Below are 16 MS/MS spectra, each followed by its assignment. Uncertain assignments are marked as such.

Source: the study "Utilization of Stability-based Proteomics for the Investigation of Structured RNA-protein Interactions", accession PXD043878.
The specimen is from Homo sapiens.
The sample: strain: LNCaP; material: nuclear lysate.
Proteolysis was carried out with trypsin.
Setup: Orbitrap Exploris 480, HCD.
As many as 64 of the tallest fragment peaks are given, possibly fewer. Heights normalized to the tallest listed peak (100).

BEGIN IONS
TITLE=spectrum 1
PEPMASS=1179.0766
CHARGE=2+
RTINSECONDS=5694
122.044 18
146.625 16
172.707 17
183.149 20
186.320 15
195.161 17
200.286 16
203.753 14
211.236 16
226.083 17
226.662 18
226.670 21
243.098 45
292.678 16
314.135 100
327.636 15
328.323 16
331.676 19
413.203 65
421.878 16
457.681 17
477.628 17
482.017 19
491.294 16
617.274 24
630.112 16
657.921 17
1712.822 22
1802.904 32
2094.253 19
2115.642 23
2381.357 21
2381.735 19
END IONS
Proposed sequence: (ac)-AEAVAAPISPWTMAATIQAMER
Confidence: 60%
Other possibilities: none
Fragment annotation:
mz,ion
243.10,b2
314.14,b3
413.20,b4
617.27,y5-17
1802.90,y16

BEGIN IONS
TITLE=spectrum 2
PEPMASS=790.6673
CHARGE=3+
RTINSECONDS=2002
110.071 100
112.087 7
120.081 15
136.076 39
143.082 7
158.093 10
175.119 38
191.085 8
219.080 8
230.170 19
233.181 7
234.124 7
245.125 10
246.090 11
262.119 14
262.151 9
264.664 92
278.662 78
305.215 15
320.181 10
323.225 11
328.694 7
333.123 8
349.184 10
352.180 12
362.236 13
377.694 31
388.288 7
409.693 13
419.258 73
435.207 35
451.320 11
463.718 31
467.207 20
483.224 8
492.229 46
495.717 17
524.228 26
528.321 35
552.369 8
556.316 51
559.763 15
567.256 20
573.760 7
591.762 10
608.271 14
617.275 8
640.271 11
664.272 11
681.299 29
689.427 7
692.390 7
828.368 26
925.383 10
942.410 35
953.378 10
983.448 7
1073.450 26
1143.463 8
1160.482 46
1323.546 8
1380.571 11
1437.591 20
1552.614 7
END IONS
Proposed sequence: (tmtpro)-GGHM(ox)DDGGYSMNFNMSSSR
Confidence: 99%
Other possibilities: none
Modifications: a TMTpro tag on the N-terminus and oxidation on M4; Mass error: +0.2 ppm; Backbone bonds with an ion: 17 of 18
Fragment annotation:
mz,ion
110.07,imm(H)
112.09,imm(R-17)
120.08,imm(F)
136.08,imm(Y)
158.09,y1-17
175.12,y1
191.09,int SM-28
219.08,int SM
234.12,int NF-28
245.13,y2-17
246.09,int MN
262.12,int NF
262.15,y2
278.66,b3^2
305.22,tag ion
333.12,int SMN
349.18,y3
352.18,b4^2
362.24,b1
409.69,b5^2
419.26,b2
467.21,b6^2
495.72,b7^2
524.23,b8^2
528.32,a3
556.32,b3
567.26,y5
640.27,b10-18^2
664.27,y6-17
681.30,y6
828.37,y7
925.38,y8-17
942.41,y8
983.45,b8-64
1073.45,y9
1143.46,y10-17
1160.48,y10
1323.55,y11
1380.57,y12
1437.59,y13
1552.61,y14

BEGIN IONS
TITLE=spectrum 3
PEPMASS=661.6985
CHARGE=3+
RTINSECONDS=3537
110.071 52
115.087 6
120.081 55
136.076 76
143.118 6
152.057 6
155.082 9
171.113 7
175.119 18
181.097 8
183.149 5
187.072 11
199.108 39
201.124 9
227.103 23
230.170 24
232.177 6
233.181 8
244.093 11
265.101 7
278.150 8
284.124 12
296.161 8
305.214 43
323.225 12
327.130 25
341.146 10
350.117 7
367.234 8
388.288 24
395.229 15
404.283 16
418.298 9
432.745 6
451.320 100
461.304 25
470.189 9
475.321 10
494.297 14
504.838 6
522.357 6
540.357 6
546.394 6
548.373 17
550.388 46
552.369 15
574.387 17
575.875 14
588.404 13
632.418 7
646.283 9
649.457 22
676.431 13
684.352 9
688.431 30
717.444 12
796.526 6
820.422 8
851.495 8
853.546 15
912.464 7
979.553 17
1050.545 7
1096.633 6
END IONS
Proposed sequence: no confident match

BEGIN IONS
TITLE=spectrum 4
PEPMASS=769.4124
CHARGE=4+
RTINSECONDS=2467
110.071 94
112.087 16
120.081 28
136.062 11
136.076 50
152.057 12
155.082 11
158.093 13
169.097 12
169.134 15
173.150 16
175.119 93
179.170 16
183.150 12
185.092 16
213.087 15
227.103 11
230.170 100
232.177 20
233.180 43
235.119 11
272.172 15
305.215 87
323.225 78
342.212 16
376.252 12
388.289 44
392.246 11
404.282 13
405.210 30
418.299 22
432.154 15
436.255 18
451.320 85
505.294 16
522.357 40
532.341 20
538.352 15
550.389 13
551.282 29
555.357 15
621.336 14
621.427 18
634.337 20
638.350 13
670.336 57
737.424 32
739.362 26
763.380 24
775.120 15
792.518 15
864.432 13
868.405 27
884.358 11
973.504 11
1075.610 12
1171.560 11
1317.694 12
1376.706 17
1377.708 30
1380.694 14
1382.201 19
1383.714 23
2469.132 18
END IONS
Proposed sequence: not identified

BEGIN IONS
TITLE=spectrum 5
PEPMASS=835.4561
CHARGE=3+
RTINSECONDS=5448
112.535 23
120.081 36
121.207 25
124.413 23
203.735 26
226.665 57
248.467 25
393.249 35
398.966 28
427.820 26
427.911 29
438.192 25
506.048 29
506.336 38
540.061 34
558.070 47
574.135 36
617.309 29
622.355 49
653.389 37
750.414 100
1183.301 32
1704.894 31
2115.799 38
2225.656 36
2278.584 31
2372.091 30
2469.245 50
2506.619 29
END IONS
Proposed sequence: no confident match

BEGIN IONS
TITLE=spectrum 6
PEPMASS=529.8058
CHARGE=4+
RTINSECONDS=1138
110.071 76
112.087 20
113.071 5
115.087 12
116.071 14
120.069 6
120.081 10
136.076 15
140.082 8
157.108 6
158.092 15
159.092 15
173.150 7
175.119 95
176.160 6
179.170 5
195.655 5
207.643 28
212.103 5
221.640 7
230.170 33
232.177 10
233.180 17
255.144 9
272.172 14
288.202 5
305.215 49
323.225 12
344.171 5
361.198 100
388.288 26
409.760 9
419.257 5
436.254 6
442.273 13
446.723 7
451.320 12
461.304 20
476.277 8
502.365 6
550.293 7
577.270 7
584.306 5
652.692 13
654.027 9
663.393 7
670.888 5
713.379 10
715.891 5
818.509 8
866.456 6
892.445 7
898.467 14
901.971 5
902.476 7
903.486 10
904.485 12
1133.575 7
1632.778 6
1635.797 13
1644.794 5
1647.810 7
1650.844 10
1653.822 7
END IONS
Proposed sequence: no reliable match

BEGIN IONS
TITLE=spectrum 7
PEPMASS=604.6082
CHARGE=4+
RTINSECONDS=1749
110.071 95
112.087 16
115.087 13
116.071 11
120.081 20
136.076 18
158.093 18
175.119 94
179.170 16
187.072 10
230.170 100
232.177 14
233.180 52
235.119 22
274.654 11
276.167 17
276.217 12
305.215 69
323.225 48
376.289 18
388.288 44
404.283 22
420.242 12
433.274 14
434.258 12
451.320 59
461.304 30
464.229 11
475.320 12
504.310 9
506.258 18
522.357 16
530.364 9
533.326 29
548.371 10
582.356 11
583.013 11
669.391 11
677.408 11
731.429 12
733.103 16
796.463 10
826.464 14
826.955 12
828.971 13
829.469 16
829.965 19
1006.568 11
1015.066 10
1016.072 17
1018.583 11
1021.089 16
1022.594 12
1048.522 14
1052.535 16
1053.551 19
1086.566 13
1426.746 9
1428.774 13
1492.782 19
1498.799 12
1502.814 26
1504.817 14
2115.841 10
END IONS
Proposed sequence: no confident match

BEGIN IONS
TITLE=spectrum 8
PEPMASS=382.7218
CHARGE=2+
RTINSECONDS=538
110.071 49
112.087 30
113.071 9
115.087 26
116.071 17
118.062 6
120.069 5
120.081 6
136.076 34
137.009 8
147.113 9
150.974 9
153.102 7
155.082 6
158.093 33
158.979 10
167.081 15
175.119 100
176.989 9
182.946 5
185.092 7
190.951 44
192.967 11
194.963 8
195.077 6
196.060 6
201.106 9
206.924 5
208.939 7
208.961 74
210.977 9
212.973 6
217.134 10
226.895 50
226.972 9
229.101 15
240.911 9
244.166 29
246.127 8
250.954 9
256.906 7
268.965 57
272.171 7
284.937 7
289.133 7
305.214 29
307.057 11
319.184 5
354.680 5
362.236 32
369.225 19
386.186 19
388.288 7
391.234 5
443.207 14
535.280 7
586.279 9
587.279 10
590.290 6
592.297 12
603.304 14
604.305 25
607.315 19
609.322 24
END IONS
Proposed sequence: not identified

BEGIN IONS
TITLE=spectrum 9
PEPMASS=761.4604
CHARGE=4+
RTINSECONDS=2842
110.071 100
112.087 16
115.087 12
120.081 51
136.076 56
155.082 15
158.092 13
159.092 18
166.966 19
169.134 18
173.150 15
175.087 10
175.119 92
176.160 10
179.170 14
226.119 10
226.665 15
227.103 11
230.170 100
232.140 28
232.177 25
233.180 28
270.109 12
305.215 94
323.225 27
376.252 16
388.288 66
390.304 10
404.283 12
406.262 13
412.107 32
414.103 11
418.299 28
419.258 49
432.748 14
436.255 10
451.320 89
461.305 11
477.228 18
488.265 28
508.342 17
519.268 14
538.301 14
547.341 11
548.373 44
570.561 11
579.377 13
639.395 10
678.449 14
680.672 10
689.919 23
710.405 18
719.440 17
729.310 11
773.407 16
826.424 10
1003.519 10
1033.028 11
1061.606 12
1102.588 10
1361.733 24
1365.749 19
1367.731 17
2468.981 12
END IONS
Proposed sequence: (tmtpro)-NPQEMVVK(tmtpro)FPIK(tmtpro)GNPK(tmtpro)
Confidence: 90%
Other possibilities: none
Modifications: a TMTpro tag on the N-terminus, a TMTpro tag on K8, a TMTpro tag on K12 and a TMTpro tag on K16; Mass error: -2.7 ppm; Backbone bonds with an ion: 7 of 15
Fragment annotation:
mz,ion
120.08,imm(F)
305.22,tag ion
419.26,b1
451.32,y1
548.37,y2
719.44,y4
773.41,b4
1003.52,b6
1102.59,b7

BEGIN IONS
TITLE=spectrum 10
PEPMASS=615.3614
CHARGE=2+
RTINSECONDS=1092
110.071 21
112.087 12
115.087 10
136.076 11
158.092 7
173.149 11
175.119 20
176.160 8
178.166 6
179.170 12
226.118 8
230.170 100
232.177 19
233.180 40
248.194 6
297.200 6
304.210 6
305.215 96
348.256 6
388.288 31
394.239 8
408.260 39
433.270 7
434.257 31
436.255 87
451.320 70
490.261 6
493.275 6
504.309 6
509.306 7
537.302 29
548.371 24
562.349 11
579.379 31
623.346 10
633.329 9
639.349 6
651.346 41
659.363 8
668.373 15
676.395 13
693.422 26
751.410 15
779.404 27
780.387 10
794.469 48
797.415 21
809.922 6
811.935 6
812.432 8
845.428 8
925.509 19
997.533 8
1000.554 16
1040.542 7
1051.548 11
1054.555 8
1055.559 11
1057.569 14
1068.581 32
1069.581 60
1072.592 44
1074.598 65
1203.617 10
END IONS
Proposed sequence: none found

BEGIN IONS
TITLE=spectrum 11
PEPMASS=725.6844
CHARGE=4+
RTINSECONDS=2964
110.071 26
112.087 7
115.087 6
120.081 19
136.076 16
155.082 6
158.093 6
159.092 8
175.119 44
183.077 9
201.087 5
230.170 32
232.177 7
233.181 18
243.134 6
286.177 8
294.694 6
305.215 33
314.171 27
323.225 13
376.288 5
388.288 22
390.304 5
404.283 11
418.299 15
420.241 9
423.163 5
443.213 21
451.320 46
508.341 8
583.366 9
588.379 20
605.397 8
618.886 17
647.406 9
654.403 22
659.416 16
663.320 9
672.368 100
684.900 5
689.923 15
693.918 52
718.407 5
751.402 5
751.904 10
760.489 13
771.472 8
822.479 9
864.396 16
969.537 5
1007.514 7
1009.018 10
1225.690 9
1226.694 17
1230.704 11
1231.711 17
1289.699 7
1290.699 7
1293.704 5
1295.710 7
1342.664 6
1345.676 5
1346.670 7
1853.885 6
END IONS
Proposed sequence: no reliable match

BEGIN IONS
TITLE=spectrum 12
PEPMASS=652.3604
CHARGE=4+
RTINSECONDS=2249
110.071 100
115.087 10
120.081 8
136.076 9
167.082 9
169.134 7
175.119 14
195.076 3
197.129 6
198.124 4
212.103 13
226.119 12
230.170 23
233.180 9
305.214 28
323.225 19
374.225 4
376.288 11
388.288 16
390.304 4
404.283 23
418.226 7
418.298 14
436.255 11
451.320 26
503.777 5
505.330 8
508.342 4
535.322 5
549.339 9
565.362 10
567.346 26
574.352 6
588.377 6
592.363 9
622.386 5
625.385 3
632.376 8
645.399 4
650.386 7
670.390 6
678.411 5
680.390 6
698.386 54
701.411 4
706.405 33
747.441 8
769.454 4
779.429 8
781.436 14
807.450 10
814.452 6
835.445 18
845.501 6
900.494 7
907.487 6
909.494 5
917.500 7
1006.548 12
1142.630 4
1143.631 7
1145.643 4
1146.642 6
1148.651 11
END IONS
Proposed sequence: (tmtpro)-MLTEAGAPELQRHELSSK(tmtpro) isolated at M+1
Confidence: 90%
Other possibilities: none
Modifications: a TMTpro tag on the N-terminus and a TMTpro tag on K18; Backbone bonds with an ion: 9 of 17
Fragment annotation:
mz,ion
110.07,imm(H)
226.12,int GAP
305.21,tag ion
436.26,b1
451.32,y1
549.34,b2
622.39,a3
625.39,y3
632.38,b3-18
650.39,b3
701.41,y9^2
779.43,b4
814.45,y11^2
907.49,b6

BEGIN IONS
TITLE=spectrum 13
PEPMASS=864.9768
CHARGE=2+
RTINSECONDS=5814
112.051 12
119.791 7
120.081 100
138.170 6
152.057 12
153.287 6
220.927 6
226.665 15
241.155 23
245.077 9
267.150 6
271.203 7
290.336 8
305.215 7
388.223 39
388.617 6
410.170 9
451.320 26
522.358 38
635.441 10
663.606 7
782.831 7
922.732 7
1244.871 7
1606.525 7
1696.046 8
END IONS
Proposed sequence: unassigned

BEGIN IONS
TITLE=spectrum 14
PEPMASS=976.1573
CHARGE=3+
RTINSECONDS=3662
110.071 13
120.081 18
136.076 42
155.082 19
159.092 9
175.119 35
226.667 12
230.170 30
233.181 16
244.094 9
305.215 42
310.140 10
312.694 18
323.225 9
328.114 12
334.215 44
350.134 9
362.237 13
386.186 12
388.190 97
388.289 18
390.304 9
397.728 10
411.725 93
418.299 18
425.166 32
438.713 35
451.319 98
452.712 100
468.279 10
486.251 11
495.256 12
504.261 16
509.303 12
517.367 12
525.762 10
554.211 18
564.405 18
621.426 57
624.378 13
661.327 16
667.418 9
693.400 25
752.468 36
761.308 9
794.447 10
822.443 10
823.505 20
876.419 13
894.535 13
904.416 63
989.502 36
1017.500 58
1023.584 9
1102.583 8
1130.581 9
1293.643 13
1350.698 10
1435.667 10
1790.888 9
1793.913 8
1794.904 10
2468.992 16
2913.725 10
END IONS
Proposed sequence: no peptide assigned

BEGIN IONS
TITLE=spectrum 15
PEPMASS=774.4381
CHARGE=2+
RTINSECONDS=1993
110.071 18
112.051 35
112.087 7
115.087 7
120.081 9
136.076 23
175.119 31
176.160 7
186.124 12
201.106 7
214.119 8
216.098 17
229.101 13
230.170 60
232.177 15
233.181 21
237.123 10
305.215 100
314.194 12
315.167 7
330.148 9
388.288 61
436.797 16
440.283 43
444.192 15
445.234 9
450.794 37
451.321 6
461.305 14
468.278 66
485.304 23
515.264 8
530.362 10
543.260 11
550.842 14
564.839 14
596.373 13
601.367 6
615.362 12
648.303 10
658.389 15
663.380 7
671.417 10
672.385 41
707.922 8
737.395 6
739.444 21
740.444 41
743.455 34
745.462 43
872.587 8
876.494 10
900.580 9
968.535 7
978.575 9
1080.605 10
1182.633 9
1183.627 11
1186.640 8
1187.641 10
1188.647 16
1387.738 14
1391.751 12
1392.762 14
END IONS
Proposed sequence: not identified

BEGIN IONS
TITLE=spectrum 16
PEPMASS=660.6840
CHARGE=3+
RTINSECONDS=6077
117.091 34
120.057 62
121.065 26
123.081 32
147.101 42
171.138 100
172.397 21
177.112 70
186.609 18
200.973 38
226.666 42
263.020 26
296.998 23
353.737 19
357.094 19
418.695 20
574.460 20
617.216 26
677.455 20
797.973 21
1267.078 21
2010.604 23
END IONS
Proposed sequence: unassigned